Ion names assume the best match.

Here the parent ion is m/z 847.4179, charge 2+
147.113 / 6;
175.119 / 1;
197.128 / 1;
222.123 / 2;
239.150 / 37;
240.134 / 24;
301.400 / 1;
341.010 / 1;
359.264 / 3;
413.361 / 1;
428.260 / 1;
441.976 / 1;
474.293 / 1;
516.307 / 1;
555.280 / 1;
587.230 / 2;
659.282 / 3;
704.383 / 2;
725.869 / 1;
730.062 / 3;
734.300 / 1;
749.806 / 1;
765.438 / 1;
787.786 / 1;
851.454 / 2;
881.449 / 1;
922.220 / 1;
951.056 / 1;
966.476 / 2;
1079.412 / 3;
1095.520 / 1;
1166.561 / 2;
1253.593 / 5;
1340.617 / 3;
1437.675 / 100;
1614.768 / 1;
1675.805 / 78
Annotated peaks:
147.113,y1 +K
359.264,y3 +IV
474.293,y4 +D
704.383,y6 +TE
851.454,y7 +F
966.476,y8 +D
1095.520,y9 +E
1166.561,y10 +A
1253.593,y11 +S
1340.617,y12 +S
1437.675,y13 +P
239.150,b2-H2O
240.134,b2-NH3
659.282,b12-H2O 2+
587.230,int. PSSAED
Assignment: QKPSSAEDFTEDIVK
Chance of being right: 0.99
Alternatives: -
Chemical formula: C73H116N18O28; Monoisotopic mass: 1692.8206 Da; Intensity explained: 64%; Backbone bonds with an ion: 11 of 14; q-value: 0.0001; Stretches of unproven order: Q1-K2, T10-E11, I13-V14

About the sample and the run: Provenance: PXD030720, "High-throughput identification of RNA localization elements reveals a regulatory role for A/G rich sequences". The biological source of the sample is Mus musculus. Sample details: material: RNA pull-down eluate from differentiated neuronal cell lysate; extract: desthiobiotinylated RNA affinity purification. Enzyme: trypsin. The mass spectrometer was Q Exactive HF. Note that fragments of known charge are reported as if singly charged.